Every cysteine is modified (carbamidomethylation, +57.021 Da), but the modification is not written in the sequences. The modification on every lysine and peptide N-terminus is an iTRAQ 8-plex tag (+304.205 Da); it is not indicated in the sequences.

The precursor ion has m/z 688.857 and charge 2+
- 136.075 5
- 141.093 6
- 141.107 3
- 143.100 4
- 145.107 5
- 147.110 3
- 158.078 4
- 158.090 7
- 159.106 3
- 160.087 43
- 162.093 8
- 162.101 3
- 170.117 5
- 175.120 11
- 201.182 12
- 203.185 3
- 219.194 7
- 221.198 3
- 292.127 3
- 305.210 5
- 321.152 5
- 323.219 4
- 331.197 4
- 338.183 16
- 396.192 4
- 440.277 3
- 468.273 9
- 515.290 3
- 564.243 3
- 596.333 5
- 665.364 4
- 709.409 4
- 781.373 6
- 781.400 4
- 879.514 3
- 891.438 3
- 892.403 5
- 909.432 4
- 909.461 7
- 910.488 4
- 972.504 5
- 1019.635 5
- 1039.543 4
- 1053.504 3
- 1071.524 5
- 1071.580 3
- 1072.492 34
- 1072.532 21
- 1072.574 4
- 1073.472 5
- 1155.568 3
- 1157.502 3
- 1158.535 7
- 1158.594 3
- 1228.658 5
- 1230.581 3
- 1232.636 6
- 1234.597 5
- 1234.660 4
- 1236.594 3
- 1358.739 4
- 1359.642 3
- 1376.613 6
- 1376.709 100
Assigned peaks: {"Y immonium": 136.075, "y1-NH3": 158.090, "y1": 175.120, "intact tag": 305.210, "y2-NH3": 321.152, "y2": 338.183, "a1": 440.277, "b1": 468.273, "y4-NH3": 564.243, "b2": 596.333, "b3-H2O": 665.364, "y6": 781.373, "y7-H2O": 891.438, "y7-NH3": 892.403, "y7": 909.432, "b5": 910.488, "b6": 1039.543, "precursor": 1376.709}
First choice: YQSLNEYR
Conf.: very high
Modified residues: only the fixed ones
Chemical formula: C54[13C]7H93N16[15N]O19
Calculated monoisotopic mass: 1375.7039 Da
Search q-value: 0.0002
Species: Mus musculus
Neutral mass: 1375.699 Da
Order not shown by the fragments: S3-N5

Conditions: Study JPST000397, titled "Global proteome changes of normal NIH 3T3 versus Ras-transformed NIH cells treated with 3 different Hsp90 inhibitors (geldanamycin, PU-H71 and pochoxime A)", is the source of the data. Sample species: Mus musculus. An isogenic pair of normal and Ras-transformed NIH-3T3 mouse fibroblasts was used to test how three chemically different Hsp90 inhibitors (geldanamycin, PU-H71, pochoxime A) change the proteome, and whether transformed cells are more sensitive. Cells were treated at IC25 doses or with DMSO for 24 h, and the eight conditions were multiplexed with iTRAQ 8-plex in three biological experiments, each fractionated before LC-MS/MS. Experimental condition: material: cultured fibroblast cells; time: 24 h treatment; medium: DMEM with 10% fetal bovine serum; mixed in run: normal NIH-3T3 and Ras-transformed NIH-3T3 cells treated with vehicle (DMSO), geldanamycin, PU-H71 or pochoxime A. Protein cleavage by trypsin. Recorded on TripleTOF 5600.